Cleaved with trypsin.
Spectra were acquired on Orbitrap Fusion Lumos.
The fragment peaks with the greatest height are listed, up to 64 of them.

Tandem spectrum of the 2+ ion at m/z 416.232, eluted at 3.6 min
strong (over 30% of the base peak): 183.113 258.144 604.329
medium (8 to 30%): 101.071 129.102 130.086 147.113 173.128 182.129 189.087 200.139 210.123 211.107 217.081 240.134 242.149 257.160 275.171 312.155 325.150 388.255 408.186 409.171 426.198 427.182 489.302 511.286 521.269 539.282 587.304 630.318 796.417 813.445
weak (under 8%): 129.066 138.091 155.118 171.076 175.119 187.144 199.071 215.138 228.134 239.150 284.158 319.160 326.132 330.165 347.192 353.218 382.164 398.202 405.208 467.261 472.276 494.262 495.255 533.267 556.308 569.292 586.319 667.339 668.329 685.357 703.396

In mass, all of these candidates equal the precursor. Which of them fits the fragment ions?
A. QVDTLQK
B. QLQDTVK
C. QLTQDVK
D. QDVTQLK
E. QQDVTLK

QVDTLQK, option A.

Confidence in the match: confident, 99%
Annotation: 101.071 [a1], 129.102 [y1-H2O], 130.086 [y1-NH3], 147.113 [y1], 187.144 [internal-TL-CO], 189.087 [internal-DT-CO], 199.071 [internal-DT-H2O], 200.139 [a2], 210.123 [b2-H2O], 211.107 [b2-NH3], 215.138 [internal-TL], 217.081 [internal-DT], 228.134 [b2], 242.149 [internal-LQ], 257.160 [y2-H2O], 258.144 [y2-NH3], 275.171 [y2], 312.155 [internal-DTL-H2O], 325.150 [b3-H2O], 326.132 [b3-NH3], 330.165 [internal-DTL], 388.255 [y3], 426.198 [b4-H2O], 427.182 [b4-NH3], 472.276 [y4-NH3], 489.302 [y4], 539.282 [b5-H2O], 586.319 [y5-H2O], 587.304 [y5-NH3], 604.329 [y5], 667.339 [b6-H2O], 668.329 [b6-NH3], 703.396 [y6]